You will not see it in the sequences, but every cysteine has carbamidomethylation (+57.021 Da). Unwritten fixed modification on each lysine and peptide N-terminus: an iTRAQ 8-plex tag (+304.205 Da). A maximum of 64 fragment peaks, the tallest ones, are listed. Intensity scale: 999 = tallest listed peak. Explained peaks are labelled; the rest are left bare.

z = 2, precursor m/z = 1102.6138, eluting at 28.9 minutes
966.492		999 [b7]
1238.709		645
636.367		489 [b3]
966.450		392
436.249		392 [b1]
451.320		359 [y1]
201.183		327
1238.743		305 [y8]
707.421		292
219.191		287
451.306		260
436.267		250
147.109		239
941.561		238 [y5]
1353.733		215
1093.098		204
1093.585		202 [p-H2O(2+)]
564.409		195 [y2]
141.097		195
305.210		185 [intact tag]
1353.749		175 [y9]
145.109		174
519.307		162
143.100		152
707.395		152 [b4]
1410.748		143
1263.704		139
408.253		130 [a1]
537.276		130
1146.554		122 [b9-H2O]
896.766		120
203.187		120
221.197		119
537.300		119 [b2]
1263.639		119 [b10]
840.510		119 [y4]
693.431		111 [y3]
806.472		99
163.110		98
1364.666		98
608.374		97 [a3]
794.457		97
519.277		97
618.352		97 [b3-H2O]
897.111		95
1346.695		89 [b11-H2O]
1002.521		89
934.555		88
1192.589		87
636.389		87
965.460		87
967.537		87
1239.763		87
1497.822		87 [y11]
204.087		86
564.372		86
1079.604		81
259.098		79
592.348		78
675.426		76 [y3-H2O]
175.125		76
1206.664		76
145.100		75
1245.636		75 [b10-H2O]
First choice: MTVASGDPTVTFELK
Est. probability: 0.99
Modified residues: only the fixed ones | Error: +5.0 ppm | Bond coverage: 11 of 14 | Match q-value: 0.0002 | Residues whose order the peaks leave open: S5-G6, P8-V10

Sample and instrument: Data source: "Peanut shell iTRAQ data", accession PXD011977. The material is from Arachis hypogaea. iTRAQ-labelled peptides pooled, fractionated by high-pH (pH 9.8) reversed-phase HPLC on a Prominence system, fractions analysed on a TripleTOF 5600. The sample: run type: fraction series; material: shell; extract: high-pH reversed-phase peptide fraction; itraq channels: mixed treatment conditions. The protease here was trypsin. Acquired on TripleTOF 5600.